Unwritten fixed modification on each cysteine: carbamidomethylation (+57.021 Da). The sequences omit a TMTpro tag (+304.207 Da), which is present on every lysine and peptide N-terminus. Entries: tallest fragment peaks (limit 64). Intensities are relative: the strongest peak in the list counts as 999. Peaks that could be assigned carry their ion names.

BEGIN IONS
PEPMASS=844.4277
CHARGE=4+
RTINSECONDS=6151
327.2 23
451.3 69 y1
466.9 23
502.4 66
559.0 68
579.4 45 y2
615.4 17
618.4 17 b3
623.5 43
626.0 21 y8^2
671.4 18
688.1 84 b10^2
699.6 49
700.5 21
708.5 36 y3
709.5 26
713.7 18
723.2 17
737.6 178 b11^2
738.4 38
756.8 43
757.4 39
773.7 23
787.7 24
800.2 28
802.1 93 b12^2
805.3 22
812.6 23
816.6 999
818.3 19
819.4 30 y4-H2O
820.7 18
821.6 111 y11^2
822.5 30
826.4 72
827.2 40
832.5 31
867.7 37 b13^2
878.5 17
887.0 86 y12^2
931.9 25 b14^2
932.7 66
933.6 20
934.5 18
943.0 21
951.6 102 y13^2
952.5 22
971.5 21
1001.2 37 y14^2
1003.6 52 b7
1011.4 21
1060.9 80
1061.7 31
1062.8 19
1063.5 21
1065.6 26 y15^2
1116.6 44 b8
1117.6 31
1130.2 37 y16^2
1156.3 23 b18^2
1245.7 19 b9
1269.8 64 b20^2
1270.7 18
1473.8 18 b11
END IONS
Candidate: SLLQDAAIEEVEMEDFDANIEEQK
Confidence: 0.99
Lower-ranked matches: nothing close
Mass error: +2.5 ppm; Bond coverage: 15 of 23; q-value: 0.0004; Protein match: YLP motif-containing protein 1 (YLPM1, P49750); Residues: 2001-2024; Residues the ladder does not order: S1-L3, Q4-A7, D15-F16, D17-A18, N19-I20

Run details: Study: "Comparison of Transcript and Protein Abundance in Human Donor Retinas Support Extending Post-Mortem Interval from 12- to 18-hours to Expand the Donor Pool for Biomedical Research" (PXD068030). Organism: Homo sapiens. Conditions of this sample: material: retina (macular punch inferior to fovea); mixed in multiplex: post-mortem interval 12 h and 18 h, 7 donors; fraction: high pH fraction 20% acetonitrile. Cleavage enzyme: trypsin. Note that the data were acquired on Orbitrap Eclipse with CID fragmentation. MS2 resolution: low (0.5 m/z tolerance).